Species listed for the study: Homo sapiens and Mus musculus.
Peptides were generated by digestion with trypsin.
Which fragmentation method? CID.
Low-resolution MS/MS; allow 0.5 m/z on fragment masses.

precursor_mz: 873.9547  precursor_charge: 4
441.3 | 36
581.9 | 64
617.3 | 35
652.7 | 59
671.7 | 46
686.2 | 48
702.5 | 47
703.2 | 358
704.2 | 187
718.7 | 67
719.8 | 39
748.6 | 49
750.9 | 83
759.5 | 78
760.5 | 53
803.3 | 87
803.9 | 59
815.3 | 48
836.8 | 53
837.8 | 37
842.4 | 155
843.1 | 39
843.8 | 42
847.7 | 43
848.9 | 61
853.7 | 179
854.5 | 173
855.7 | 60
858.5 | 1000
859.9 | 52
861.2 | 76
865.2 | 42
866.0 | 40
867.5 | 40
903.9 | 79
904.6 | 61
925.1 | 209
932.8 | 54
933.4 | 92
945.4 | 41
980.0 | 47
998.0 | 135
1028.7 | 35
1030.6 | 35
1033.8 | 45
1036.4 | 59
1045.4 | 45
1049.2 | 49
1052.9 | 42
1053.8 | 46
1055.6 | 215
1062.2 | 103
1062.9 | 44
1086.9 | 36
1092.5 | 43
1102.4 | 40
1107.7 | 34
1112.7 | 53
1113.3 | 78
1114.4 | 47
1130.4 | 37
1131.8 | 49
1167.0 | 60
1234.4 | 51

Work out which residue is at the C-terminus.
K (lysine).

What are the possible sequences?
[+229.1629]-TPTGNVWM[+15.9949]THEEMESLTAATK[+229.1629]PETK[+229.1629], probable

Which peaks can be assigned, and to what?
703.2: y4 or y9(2+); 803.3: y11(2+); 858.5: y12-H2O(2+); 867.5: y12(2+); 933.4: y13(2+); 998.0: y14(2+); 1062.2: y15(2+)

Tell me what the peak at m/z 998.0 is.
What appears at m/z 998.0 is y14(2+), namely the last 14 residues (EMESLTAATKPETK), charge 2+.

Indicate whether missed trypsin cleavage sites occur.
Missed sites: 0.